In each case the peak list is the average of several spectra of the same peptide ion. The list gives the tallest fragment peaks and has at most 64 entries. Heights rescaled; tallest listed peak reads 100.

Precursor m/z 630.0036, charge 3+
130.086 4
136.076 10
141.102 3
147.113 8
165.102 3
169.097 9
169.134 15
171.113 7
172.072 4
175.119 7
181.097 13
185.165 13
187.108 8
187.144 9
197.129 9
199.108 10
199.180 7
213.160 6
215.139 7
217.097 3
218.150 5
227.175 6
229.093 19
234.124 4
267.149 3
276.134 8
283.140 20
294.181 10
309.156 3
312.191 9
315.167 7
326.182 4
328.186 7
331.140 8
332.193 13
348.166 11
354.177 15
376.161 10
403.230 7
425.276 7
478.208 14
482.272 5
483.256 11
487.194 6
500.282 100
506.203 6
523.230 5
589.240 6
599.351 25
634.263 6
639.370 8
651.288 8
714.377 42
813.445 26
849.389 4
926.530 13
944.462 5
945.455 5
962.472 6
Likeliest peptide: GGNFFQPTILVDVPANAK
Confidence: very high
PTMs: none | Theoretical neutral mass: 1886.9890 Da | Intensity explained: 87% | Bonds covered: 14 of 17 | From protein: Succinate-semialdehyde dehydrogenase [NADP(+)] GabD (gabD, P25526) | Protein positions: 364-381 | Organism: Escherichia coli | Residues the ladder does not order: G1-N3, P7-T8
Identified fragments: 130.086 = y1-NH3; 141.102 = internal PA-CO; 147.113 = y1; 169.097 = internal PA; 169.134 = internal VP-CO; 171.113 = internal PT-CO; 172.072 = internal GN; 181.097 = internal PT-H2O; 185.165 = internal LV-CO; 187.144 = internal TI-CO; 197.129 = internal VP; 199.108 = internal PT; 199.180 = internal IL-CO; 213.160 = internal LV; 215.139 = internal TI; 218.150 = y2; 227.175 = internal IL; 229.093 = b3; 276.134 = internal FQ; 283.140 = internal PAN; 294.181 = internal PTI-H2O; 312.191 = internal PTI; 315.167 = y3-NH3; 328.186 = internal LVD; 332.193 = y3; 348.166 = a4; 354.177 = internal PANA; 376.161 = b4; 403.230 = y4; 425.276 = internal PTIL; 483.256 = y5-NH3; 500.282 = y5; 506.203 = b5-NH3; 523.230 = b5; 599.351 = y6; 634.263 = b6-NH3; 639.370 = internal PTILVD; 651.288 = b6; 714.377 = y7; 813.445 = y8; 849.389 = b8; 926.530 = y9; 944.462 = b9-H2O; 945.455 = b9-NH3; 962.472 = b9

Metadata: Source organism: Escherichia coli. For these spectra the fragmentation method was HCD.